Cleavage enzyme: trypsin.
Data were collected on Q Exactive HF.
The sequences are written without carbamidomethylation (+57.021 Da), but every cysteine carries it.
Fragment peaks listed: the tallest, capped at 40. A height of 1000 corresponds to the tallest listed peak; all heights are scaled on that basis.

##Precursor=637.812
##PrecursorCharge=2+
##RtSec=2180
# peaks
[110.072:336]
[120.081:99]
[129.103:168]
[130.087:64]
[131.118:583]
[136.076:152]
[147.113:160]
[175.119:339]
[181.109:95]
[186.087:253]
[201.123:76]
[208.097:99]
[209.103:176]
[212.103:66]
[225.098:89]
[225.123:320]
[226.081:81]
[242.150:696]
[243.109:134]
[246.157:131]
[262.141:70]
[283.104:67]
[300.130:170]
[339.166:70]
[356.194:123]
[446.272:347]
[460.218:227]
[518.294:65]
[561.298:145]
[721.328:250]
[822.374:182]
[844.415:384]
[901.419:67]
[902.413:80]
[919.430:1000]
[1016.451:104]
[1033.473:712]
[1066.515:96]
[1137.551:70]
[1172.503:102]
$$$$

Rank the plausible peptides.
LQNPTCDTVAR (near certain)

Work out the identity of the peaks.
175.12 y1+
246.16 y2+
446.27 y4+
561.30 y5+
721.33 y6+
822.37 y7+
919.43 y8+
460.22 y8++
1033.47 y9+
242.15 b2+
356.19 b3+
901.42 y8-H2O+
1016.45 y9-NH3+
225.12 b2-NH3+
339.17 b3-NH3+
201.12 TV internal
212.10 NP internal
243.11 QN internal

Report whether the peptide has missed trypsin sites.
Zero missed sites.